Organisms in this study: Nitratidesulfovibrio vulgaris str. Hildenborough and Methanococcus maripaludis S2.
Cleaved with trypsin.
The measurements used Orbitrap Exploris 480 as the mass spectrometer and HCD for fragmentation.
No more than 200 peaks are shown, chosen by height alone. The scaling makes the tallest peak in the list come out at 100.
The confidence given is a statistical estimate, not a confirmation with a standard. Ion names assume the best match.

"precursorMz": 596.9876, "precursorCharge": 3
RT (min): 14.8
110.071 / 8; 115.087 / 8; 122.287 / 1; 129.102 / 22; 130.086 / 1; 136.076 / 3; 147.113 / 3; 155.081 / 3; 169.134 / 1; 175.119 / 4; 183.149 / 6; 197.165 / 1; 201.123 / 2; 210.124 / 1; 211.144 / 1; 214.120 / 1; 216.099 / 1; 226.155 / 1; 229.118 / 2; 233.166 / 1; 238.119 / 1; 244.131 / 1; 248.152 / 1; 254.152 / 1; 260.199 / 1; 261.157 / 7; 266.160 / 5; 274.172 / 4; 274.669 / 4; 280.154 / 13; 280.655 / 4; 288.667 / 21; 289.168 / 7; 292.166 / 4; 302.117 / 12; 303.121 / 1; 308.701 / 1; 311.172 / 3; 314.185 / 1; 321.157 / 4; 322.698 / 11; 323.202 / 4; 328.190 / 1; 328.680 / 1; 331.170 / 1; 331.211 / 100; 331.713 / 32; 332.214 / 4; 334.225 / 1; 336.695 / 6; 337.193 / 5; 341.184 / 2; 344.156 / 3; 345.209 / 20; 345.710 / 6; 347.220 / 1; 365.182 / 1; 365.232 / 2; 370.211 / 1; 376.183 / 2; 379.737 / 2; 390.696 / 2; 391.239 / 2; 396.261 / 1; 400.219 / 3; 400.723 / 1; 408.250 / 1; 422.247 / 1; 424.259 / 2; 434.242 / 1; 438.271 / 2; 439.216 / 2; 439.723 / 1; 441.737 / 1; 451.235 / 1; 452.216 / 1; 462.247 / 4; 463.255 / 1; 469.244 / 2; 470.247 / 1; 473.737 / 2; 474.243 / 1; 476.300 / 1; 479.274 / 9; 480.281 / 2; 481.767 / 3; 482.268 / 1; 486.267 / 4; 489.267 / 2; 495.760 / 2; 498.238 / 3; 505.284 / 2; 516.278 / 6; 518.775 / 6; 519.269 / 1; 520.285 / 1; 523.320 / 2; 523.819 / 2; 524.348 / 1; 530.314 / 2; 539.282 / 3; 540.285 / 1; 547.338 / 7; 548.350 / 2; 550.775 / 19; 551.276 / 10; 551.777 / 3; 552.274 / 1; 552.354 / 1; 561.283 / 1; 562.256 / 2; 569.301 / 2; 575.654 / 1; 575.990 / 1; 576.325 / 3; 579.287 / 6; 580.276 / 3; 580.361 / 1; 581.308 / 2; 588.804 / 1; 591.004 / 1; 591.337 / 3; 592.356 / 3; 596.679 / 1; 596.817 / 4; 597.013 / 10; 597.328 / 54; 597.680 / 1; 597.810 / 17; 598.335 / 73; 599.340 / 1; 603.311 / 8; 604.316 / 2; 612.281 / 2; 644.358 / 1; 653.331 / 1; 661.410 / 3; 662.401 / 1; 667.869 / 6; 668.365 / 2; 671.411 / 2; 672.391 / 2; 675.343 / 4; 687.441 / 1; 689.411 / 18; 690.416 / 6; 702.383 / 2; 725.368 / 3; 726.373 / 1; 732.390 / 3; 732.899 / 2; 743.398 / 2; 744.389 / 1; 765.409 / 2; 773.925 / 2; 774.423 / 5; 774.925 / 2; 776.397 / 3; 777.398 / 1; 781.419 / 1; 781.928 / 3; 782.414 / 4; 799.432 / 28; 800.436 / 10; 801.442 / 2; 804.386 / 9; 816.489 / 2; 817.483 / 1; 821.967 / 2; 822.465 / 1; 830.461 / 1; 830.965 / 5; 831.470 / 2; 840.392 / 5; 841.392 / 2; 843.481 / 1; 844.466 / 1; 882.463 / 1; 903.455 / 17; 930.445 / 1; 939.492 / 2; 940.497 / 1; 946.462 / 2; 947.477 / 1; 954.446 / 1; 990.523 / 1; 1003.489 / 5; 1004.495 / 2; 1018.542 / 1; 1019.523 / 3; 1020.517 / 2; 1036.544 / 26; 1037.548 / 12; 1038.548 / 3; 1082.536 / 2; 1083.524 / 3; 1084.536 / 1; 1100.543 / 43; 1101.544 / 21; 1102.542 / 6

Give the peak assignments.
147.113 [y1+] | 261.157 [y2+] | 376.183 [y3+] | 489.267 [y4+] | 603.311 [y5+] | 702.383 [y6+] | 799.432 [y7+] | 400.219 [y7++] | 946.462 [y8+] | 473.737 [y8++] | 1003.489 [y9+] | 1100.543 [y10+] | 550.775 [y10++] | 266.160 [b2+] | 365.232 [b3+] | 479.274 [b4+] | 576.325 [b5+] | 288.667 [b5++] | 689.411 [b6+] | 345.209 [b6++] | 843.481 [b8+] | 422.247 [b8++] | 990.523 [b9+] | 495.760 [b9++] | 129.102 [y1-H2O+] | 130.086 [y1-NH3+] | 244.131 [y2-NH3+] | 781.419 [y7-H2O+] | 441.737 [y8-CH4SO++] | 939.492 [y9-CH4SO+] | 1036.544 [y10-CH4SO+] | 1082.536 [y10-H2O+] | 1083.524 [y10-NH3+] | 518.775 [y10-CH4SO++] | 248.152 [b2-H2O+] | 347.220 [b3-H2O+] | 462.247 [b4-NH3+] | 280.154 [b5-NH3++] | 336.695 [b6-NH3++] | 575.654 [prec-CH4SO+++] | 302.117 [int. PGM(ox)] | 311.172 [int. VNP] | 424.259 [int. VNPI] | 498.238 [int. PGM(ox)PV] | 539.282 [int. PVNID] | 612.281 [int. PGM(ox)PVN] | 653.331 [int. PVNIDN] | 110.071 [imm. H] | 280.655 [b5-NH3++ isotope] | 289.168 [b5++ isotope] | 303.121 [int. PGM(ox) isotope] | 345.710 [b6++ isotope] | 400.723 [y7++ isotope] | 474.243 [y8++ isotope] | 480.281 [b4+ isotope] | 540.285 [int. PVNID isotope] | 551.276 [y10++ isotope] | 551.777 [y10++ 2nd isotope] | 552.274 [y10++ 3rd isotope] | 575.990 [prec-CH4SO+++ isotope] | 604.316 [y5+ isotope] | 690.416 [b6+ isotope] | 800.436 [y7+ isotope] | 801.442 [y7+ 2nd isotope] | 940.497 [y9-CH4SO+ isotope] | 1004.495 [y9+ isotope] | 1037.548 [y10-CH4SO+ isotope] | 1038.548 [y10-CH4SO+ 2nd isotope] | 1084.536 [y10-NH3+ isotope] | 1101.544 [y10+ isotope] | 1102.542 [y10+ 2nd isotope]

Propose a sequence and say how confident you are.
HKVNPIPGM(ox)PVNIDNK
Confidence in the match: confident, 99%

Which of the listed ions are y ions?
y1, y2, y3, y4, y5, y6, y7, y8, y9 and y10.

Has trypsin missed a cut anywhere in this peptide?
The chain stayed uncut after K2, which makes 1.